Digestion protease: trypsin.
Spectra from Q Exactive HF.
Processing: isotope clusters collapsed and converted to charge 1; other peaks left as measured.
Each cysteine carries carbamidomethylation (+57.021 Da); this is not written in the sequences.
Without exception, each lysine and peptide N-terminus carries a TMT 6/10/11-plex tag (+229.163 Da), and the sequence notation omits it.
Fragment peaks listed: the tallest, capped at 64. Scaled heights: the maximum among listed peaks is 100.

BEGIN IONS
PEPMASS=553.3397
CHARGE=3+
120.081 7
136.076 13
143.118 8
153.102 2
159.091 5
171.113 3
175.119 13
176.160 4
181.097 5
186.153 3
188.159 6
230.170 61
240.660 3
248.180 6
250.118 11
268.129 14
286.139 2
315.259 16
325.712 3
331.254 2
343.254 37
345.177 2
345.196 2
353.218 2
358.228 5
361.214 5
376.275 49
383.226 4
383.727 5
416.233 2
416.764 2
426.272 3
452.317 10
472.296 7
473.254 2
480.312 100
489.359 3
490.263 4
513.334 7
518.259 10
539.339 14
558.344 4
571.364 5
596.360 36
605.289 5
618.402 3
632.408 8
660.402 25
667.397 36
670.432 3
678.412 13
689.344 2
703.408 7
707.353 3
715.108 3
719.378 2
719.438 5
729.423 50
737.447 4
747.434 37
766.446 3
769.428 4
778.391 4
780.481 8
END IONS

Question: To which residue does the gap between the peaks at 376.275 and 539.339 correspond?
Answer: The gap is 163.064, which matches tyrosine (Y), residue mass 163.063.

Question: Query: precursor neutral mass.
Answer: Using (m/z − 1.00728) × 3, the mass is 1656.997 Da.

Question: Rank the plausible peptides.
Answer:
1) IHPTSIIAGYK [secure]

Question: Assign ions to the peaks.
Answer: 136.076 -> Imm-Y; 230.170 -> cleaved tag; 240.660 -> b_2++; 268.129 -> internal PTS-H2O; 286.139 -> internal PTS; 315.259 -> a_1; 343.254 -> b_1; 376.275 -> y_1; 383.226 -> b_5++; 452.317 -> a_2; 480.312 -> b_2; 539.339 -> y_2; 596.360 -> y_3; 660.402 -> b_4-H2O; 667.397 -> y_4; 678.412 -> b_4; 747.434 -> b_5-H2O; 780.481 -> y_5

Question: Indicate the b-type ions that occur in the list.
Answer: b1, b2, b4 and b5.

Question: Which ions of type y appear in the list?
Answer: y1, y2, y3, y4 and y5.

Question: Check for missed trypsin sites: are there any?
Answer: Missed cleavages: none.

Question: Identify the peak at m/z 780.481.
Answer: The peak at m/z 780.481 comes from y_5, that is, the last 5 residues (IAGYK), charge 1+.